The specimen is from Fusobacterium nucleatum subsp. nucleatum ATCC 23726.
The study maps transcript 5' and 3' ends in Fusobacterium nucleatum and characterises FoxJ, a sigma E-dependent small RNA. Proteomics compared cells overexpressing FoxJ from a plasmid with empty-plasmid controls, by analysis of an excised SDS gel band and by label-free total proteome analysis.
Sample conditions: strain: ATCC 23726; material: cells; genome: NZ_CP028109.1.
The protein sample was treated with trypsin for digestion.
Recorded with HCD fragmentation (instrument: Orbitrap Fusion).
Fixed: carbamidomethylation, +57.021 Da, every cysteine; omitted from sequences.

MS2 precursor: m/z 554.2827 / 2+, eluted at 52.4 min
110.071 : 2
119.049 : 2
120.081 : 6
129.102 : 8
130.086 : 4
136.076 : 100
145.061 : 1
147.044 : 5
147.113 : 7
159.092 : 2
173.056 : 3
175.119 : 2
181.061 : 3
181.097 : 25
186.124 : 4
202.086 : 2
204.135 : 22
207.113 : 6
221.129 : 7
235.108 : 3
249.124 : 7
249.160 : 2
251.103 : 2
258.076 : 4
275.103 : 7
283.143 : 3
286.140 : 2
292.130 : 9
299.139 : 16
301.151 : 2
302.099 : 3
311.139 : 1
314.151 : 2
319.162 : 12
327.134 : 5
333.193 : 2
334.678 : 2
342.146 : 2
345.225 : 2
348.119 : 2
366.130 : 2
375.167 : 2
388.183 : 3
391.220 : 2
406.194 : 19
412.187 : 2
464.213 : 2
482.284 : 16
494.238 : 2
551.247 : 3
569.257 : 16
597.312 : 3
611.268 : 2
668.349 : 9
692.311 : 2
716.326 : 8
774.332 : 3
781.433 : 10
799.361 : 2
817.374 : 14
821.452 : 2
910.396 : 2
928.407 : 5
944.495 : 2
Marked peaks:
ion	m/z
y1 +R	175.119
y3 +GI	345.225
y4 +H	482.284
y5 +D	597.312
y6 +A	668.349
y6++	334.678
y7 +I	781.433
y7++	391.220
y8 +Y	944.495
b2 +YY	327.134
a2	299.139
immonium H	110.071
immonium Y	136.076
Call: YYIADHGIR [99%]
Modified residues: none
Monoisotopic mass: 1106.5509 Da
Precursor mass error: -0.0 ppm
Matched intensity: 39%
Bonds covered: 7 of 8
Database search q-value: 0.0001
From protein: ATPase (HMPREF0397_0340, D5RAV5)
Organism: Fusobacterium nucleatum
Measured neutral mass: 1106.551 Da
Stretches of unproven order: G7-I8
Apparently also in the isolation window: YQTFYSDGK, charge 2, m/z 554.75; its peaks: y1 147.113, y2 204.135, b2 292.130, y3 319.162, y4 406.194, y5 569.257, y6 716.326, y7 817.374